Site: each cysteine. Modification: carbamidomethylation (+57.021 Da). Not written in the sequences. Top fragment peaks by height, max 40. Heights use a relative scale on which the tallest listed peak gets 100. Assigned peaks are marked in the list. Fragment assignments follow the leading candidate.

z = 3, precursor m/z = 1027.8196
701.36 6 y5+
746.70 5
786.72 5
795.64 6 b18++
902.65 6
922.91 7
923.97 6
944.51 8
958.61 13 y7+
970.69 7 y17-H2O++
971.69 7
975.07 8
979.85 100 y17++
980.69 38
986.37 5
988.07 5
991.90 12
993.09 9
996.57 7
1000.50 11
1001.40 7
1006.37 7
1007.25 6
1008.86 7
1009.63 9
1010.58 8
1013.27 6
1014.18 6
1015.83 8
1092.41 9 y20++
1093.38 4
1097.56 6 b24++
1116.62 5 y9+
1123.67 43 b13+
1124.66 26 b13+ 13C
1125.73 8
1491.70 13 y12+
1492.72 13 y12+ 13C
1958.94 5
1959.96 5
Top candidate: KQAQVATGGGPGAPPGSQPDYSAAWAEYYR via the M+1 peak
Chance of being right: 30%
Runners-up: KQAQVATGGGPGAPPGSQ(+0.98)PDYSAAWAEYYR, 20%
The 1 Da shift has two readings: isotope or deamidation.
Neutral mass: 3080.437 Da (M+1 peak)

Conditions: Sample organism: Mus musculus. Digestion: trypsin. Which instrument and fragmentation? LTQ Orbitrap and CID. Fragment masses are of low resolution, good to about 0.5 m/z.